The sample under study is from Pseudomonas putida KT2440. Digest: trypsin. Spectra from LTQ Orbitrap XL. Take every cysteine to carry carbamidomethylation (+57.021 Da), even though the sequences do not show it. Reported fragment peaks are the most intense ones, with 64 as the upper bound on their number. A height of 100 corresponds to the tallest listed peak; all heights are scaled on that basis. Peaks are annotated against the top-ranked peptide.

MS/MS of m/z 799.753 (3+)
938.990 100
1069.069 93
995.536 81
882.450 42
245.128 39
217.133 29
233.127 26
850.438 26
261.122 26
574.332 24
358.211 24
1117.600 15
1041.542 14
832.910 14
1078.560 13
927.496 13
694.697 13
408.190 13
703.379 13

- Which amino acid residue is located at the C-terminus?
  The residue is arginine (R).

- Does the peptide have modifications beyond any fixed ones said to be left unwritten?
  No.

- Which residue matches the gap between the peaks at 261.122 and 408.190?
  Observed difference: 147.068. Matching residue: phenylalanine (F). Residue mass: 147.068.

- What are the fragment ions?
  y5 at 574.33; y6 at 703.38; y7 at 850.44; y9 at 1078.56; y14^2 at 832.91; y15^2 at 882.45; y16^2 at 938.99; y17^2 at 995.54; y18^2 at 1069.07; y19^2 at 1117.60; b2 at 261.12; b3 at 408.19; y3-NH3 at 358.21; a2 at 233.13; int(PF-CO) at 217.13; int(PF) at 245.13

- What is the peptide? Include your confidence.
  YPFLLVDRVTDLDFEAQSIR
How sure: 0.99

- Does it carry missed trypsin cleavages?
  Cleavage was missed after R8, for a total of 1.

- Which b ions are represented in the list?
  b2 and b3.